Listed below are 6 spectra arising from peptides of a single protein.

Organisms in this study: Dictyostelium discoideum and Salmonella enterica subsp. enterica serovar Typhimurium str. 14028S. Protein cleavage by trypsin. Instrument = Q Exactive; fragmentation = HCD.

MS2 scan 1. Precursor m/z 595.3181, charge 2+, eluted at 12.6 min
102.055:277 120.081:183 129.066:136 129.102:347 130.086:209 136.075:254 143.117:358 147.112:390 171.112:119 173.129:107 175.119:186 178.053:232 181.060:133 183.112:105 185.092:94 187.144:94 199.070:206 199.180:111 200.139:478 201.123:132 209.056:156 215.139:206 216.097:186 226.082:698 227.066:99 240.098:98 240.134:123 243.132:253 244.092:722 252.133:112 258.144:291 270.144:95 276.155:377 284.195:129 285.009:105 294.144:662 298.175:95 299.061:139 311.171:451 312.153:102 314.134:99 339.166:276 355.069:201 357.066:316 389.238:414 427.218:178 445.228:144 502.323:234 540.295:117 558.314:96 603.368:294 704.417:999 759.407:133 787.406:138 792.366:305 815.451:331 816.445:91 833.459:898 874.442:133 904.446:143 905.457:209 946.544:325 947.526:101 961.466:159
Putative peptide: ENIETTLLEK
Confidence in the match: 99%
Next best: none in contention
Assignments: {"102.055": "a1", "129.102": "y1-H2O", "130.086": "y1-NH3", "147.112": "y1", "187.144": "int TL-CO", "215.139": "int TL", "216.097": "a2", "226.082": "b2-H2O", "227.066": "b2-NH3", "243.132": "int IE", "244.092": "b2", "258.144": "y2-H2O", "276.155": "y2", "339.166": "b3-H2O", "389.238": "y3", "445.228": "int IETT", "502.323": "y4", "603.368": "y5", "704.417": "y6", "815.451": "y7-H2O", "833.459": "y7", "946.544": "y8"}

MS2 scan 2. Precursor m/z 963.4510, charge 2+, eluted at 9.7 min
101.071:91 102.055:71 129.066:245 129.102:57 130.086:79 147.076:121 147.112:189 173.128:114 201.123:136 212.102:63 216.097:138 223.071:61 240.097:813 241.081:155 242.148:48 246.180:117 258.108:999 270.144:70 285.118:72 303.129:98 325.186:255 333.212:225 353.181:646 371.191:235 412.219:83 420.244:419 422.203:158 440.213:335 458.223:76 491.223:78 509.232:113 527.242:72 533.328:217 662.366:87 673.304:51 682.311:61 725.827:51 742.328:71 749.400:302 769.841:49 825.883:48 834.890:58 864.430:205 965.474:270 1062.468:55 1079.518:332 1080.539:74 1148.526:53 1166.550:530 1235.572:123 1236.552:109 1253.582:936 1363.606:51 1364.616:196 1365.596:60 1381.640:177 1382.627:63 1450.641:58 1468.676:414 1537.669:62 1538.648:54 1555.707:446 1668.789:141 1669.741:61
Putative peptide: EQLSSQSSNTDSELSSVK
Confidence in the match: 99%
Next best: none in contention
Assignments: {"101.071": "imm. Q", "102.055": "a1", "129.102": "y1-H2O", "130.086": "y1-NH3", "147.112": "y1", "173.128": "int LS-CO", "201.123": "int LS", "216.097": "int SQ", "240.097": "b2-H2O", "241.081": "b2-NH3", "242.148": "int QL", "246.180": "y2", "258.108": "b2", "285.118": "int SSQ-H2O", "303.129": "int SSQ", "333.212": "y3", "353.181": "b3-H2O", "371.191": "b3", "420.244": "y4", "440.213": "b4-H2O", "458.223": "b4", "527.242": "b5-H2O", "533.328": "y5", "662.366": "y6", "725.827": "y14-H2O++", "742.328": "b7-H2O", "749.400": "y7", "769.841": "y15-NH3++", "834.890": "y16++", "864.430": "y8", "965.474": "y9", "1062.468": "b10", "1079.518": "y10", "1166.550": "y11", "1235.572": "y12-H2O", "1236.552": "y12-NH3", "1253.582": "y12", "1364.616": "y13-NH3", "1381.640": "y13", "1468.676": "y14", "1555.707": "y15", "1668.789": "y16"}

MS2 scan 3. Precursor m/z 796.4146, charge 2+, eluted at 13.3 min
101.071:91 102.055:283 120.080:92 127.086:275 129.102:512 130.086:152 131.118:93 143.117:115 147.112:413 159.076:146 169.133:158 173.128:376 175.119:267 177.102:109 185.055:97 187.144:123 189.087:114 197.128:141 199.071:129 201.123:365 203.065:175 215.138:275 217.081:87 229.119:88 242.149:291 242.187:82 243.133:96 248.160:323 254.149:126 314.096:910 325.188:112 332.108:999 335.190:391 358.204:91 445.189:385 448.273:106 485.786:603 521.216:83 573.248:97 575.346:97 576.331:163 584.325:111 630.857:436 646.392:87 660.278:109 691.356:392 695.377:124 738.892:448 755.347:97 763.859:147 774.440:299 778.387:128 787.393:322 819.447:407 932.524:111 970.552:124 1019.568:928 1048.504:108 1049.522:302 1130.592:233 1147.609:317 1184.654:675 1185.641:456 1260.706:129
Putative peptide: DSELQSIKDQLSTK
Confidence in the match: 99%
Next best: none in contention
Assignments: {"101.071": "imm. Q", "102.055": "imm. E", "129.102": "y1-H2O", "130.086": "y1-NH3", "147.112": "y1", "173.128": "int SI-CO", "185.055": "b2-H2O", "189.087": "int ST", "199.071": "int SE-H2O", "201.123": "int SI", "203.065": "b2", "215.138": "int EL-CO", "217.081": "int SE", "242.149": "int LQ", "242.187": "int IK", "243.133": "int EL", "248.160": "y2", "314.096": "b3-H2O", "332.108": "b3", "335.190": "y3", "445.189": "b4", "448.273": "y4", "573.248": "b5", "576.331": "y5", "630.857": "y11++", "660.278": "b6", "691.356": "y6", "695.377": "y12++", "738.892": "y13++", "755.347": "b7-H2O", "819.447": "y7", "1019.568": "y9", "1130.592": "y10-NH3", "1260.706": "y11"}

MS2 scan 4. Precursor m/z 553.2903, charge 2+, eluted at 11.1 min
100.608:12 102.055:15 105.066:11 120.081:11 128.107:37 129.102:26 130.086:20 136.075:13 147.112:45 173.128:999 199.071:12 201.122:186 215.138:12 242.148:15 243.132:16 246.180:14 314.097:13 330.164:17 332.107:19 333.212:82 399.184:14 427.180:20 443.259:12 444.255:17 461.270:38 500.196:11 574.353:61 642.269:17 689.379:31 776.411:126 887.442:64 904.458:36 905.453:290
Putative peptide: SIESDLQSVK
Confidence in the match: 99%
Next best: none in contention
Assignments: {"102.055": "imm. E", "129.102": "y1-H2O", "130.086": "y1-NH3", "147.112": "y1", "173.128": "a2", "201.122": "b2", "215.138": "int IE-CO", "242.148": "int LQ", "243.132": "int IE", "246.180": "y2", "314.097": "int ESD-H2O", "330.164": "b3", "332.107": "int ESD", "333.212": "y3", "399.184": "b4-H2O", "443.259": "y4-H2O", "461.270": "y4", "574.353": "y5", "689.379": "y6", "776.411": "y7", "887.442": "y8-H2O", "905.453": "y8"}

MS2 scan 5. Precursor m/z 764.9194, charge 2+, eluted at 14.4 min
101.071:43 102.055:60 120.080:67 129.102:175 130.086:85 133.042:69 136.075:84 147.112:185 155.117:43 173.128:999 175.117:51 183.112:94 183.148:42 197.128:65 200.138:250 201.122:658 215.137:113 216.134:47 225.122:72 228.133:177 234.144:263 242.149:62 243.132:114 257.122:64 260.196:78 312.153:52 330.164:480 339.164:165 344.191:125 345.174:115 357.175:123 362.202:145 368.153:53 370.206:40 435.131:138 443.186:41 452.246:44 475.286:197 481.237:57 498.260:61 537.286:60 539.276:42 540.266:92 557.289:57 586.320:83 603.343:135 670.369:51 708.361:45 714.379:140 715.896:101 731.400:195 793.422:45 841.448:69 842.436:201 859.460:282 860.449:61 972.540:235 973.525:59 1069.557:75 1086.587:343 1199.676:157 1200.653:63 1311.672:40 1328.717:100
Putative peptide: SIELNLQQQLQSK
Confidence in the match: 99%
Next best: none in contention
Assignments: {"101.071": "imm. Q", "102.055": "imm. E", "129.102": "y1-H2O", "130.086": "y1-NH3", "147.112": "y1", "173.128": "a2", "183.112": "b2-H2O", "200.138": "int LN-CO", "201.122": "b2", "215.137": "int IE-CO", "216.134": "y2-H2O", "225.122": "int IE-H2O", "228.133": "int LN", "234.144": "y2", "242.149": "int LQ", "243.132": "int IE", "257.122": "int QQ", "312.153": "b3-H2O", "330.164": "b3", "339.164": "int ELN-H2O", "344.191": "y3-H2O", "345.174": "y3-NH3", "357.175": "int ELN", "362.202": "y3", "370.206": "int LQQ", "475.286": "y4", "539.276": "b5-H2O", "540.266": "b5-NH3", "557.289": "b5", "586.320": "y5-NH3", "603.343": "y5", "670.369": "b6", "714.379": "y6-NH3", "731.400": "y6", "841.448": "y7-H2O", "842.436": "y7-NH3", "859.460": "y7", "972.540": "y8", "1069.557": "y9-NH3", "1086.587": "y9", "1199.676": "y10", "1311.672": "y11-NH3", "1328.717": "y11"}

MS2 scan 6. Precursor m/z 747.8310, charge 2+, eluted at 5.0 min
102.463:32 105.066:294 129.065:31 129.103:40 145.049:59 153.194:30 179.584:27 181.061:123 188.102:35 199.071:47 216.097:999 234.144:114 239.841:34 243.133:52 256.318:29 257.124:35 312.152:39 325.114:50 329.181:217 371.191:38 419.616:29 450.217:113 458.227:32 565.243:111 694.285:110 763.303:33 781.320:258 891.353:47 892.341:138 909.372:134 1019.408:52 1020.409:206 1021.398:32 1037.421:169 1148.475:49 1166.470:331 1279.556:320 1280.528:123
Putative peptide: SQLEQQSEDSESK
Confidence in the match: 99%
Next best: none in contention
Assignments: {"129.103": "y1-H2O", "188.102": "a2", "199.071": "b2-NH3", "216.097": "b2", "234.144": "y2", "243.133": "int LE", "257.124": "int QQ", "312.152": "b3-NH3", "329.181": "b3", "371.191": "int QLE", "450.217": "y4", "458.227": "b4", "565.243": "y5", "694.285": "y6", "763.303": "y7-H2O", "781.320": "y7", "891.353": "y8-H2O", "892.341": "y8-NH3", "909.372": "y8", "1019.408": "y9-H2O", "1020.409": "y9-NH3", "1037.421": "y9", "1148.475": "y10-H2O", "1166.470": "y10", "1279.556": "y11"}

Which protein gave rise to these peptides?
Zipper-like domain-containing protein (zipA, Q54L07, Dictyostelium discoideum).

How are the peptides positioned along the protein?
ENIETTLLEK (248-257), SQLEQQSEDSESK (542-554), SIELNLQQQLQSK (595-607), EQLSSQSSNTDSELSSVK (630-647), SIESDLQSVK (673-682), DSELQSIKDQLSTK (797-810).

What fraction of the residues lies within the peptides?
The peptides cover 78 of the 1024 residues, i.e. 8%.